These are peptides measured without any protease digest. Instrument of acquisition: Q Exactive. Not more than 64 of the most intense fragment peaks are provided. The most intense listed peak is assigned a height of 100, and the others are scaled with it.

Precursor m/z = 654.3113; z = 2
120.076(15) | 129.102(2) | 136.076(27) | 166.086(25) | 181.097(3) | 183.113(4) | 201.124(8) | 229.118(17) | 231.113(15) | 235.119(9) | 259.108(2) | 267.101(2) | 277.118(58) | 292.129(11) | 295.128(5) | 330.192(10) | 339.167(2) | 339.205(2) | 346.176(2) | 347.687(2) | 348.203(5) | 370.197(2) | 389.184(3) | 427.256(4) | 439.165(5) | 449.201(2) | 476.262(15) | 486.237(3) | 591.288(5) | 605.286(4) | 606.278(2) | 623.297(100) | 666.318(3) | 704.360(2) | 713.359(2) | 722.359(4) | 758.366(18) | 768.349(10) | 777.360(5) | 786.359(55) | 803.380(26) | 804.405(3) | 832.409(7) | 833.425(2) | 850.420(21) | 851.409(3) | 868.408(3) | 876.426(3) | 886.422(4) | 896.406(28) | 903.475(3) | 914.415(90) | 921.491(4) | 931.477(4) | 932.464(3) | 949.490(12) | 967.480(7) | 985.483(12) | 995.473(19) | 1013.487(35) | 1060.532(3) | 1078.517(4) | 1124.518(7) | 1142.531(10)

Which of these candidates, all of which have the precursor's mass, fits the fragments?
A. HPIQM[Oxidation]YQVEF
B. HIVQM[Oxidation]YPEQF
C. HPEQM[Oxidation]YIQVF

Answer: A (HPIQM[Oxidation]YQVEF). Compare the matched b and y ions: 10 for A, 2 for B and 3 for C.

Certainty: confident, 99%
Marked peaks:
m/z 166.09: y1
m/z 295.13: y2
m/z 235.12: b2
m/z 348.20: b3
m/z 476.26: b4
m/z 623.30: b5
m/z 786.36: b6
m/z 914.42: b7
m/z 1013.49: b8
m/z 1142.53: b9
m/z 277.12: y2-H2O
m/z 330.19: b3-H2O
m/z 605.29: b5-H2O
m/z 722.36: b6-CH4SO
m/z 768.35: b6-H2O
m/z 850.42: b7-CH4SO
m/z 896.41: b7-H2O
m/z 449.20: b7-NH3^2
m/z 949.49: b8-CH4SO
m/z 995.47: b8-H2O
m/z 1124.52: b9-H2O
m/z 758.37: a6
m/z 886.42: a7
m/z 201.12: internal VE-CO
m/z 229.12: internal VE
m/z 292.13: internal YQ
m/z 339.21: internal PIQ
m/z 389.18: internal IQM[Oxidation]
m/z 439.17: internal QM[Oxidation]Y
m/z 486.24: internal PIQM[Oxidation]
m/z 777.36: internal PIQM[Oxidation]YQ
m/z 136.08: immonium Y